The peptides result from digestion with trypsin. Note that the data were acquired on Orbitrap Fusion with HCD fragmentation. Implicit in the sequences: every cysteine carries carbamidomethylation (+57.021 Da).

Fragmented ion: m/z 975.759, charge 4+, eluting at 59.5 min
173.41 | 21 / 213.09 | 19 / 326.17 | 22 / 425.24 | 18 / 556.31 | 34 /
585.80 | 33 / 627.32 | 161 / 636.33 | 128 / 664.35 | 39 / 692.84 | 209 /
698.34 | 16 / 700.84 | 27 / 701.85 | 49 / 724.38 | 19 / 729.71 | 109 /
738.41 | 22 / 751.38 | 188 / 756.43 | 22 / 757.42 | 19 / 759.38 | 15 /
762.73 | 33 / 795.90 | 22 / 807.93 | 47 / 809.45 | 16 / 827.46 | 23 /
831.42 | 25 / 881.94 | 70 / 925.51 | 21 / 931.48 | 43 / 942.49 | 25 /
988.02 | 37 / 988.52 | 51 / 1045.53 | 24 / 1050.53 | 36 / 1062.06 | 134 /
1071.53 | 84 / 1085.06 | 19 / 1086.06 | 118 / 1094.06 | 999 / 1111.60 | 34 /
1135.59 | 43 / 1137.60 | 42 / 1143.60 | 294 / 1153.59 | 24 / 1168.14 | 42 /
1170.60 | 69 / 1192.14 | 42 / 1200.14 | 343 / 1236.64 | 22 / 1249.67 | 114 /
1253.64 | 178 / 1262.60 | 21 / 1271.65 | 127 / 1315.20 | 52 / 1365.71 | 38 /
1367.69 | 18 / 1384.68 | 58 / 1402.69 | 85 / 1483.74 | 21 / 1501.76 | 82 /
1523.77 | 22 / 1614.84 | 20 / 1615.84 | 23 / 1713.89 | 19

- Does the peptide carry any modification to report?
  Yes; oxidation on M35.

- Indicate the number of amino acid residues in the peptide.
  A total of 37 residues.

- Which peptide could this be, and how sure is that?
  TGINGLSIADEVTMVIVPDLVTAATRPDGTIDLAM[Oxidation]WK
Probability correct: 99%

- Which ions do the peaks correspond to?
  y20^2+ 1094.06
y22^2+ 1200.14
y21^2+ 1143.60
y13-18^2+ 751.38
b13-18 1253.64
y20-64^2+ 1062.06
b13 1271.65
y23^2+ 1249.67
y20^3+ 729.71
b14 1402.69
b11 1071.53
b15 1501.76
y16^2+ 881.94
b12 1170.60
b14-18 1384.68
y24^2+ 1315.20
y18^2+ 13C 988.52
y17^2+ 931.48
y22-64^2+ 1168.14
y5 664.35
y25^2+ 1365.71
y18^2+ 988.02
y9 1050.53
b6 556.31
y21-64^2+ 1111.60
y21^3+ 762.73
b10 942.49
y15^2+ 831.42
y19^2+ 1045.53
b9 827.46
b16 13C 1615.84
internal PDL 326.17
b8-18 738.41
y14^2+ 795.90
b8 756.43
y11 1262.60
b15-18 1483.74
b16 1614.84
y20-18^2+ 1085.06
internal PD 213.09
internal IVPD 425.24
b9-18 809.45

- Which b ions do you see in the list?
  b6, b8, b9, b10, b11, b12, b13, b14, b15 and b16.

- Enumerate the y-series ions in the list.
  y5, y9, y11, y14, y15, y16, y17, y18, y19, y20, y21, y22, y23, y24 and y25.

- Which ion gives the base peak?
  What appears at m/z 1094.06 is y20^2+, namely the last 20 residues (PDLVTAATRPDGTIDLAMWK), charge 2+.